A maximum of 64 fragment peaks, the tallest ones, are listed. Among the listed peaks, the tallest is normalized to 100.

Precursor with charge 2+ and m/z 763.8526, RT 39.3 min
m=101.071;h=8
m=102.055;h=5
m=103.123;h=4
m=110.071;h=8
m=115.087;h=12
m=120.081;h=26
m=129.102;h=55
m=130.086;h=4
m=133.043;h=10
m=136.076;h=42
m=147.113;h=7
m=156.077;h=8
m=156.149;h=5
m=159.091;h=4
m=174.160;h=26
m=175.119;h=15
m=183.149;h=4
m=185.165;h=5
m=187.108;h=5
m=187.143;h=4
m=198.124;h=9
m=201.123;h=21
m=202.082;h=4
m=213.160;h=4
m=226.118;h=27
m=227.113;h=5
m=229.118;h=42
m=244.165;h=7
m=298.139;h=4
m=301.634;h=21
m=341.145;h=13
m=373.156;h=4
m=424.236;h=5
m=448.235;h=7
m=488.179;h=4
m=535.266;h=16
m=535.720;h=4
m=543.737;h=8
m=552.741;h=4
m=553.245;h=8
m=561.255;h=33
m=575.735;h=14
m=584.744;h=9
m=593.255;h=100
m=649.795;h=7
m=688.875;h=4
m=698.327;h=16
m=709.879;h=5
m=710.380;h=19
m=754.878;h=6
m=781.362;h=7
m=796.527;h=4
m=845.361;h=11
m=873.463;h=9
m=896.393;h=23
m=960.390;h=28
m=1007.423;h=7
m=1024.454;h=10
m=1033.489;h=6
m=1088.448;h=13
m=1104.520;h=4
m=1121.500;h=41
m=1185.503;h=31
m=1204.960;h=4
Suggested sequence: IDLPQDM[Oxidation]YSC[Carbamidomethyl]LR
Confidence in the match: 0.99
Mods: oxidation on M7 and carbamidomethylation on C10
Molecular formula: C64H103N17O22S2
Calculated monoisotopic mass: 1525.6905 Da
Backbone bonds with an ion: 9 of 11
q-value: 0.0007
Order taken from the database: I1-D2, C10-L11
Interpreted peaks: 175.119 y1, 448.235 y3, 535.266 y4, 698.327 y5, 845.361 y6, 960.390 y7, 1088.448 y8, 1185.503 y9, 593.255 y9²⁺, 649.795 y10²⁺, 229.118 b2, 781.362 y6-CH4SO, 896.393 y7-CH4SO, 1024.454 y8-CH4SO, 535.720 y8-H2O²⁺, 1121.500 y9-CH4SO, 561.255 y9-CH4SO²⁺, 584.744 y9-NH3²⁺, 201.123 a2, 198.124 internal-PQ-CO, 226.118 internal-PQ, 341.145 internal-PQD, 488.179 internal-PQDM[Oxidation], 101.071 immonium Q, 133.043 immonium C(cam), 136.076 immonium Y

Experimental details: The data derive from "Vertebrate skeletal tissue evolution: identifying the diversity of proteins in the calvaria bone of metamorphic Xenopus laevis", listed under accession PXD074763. The sample derives from Xenopus laevis. Digestion enzyme: trypsin. The spectra come from Q Exactive HF-X, and fragmentation was by HCD.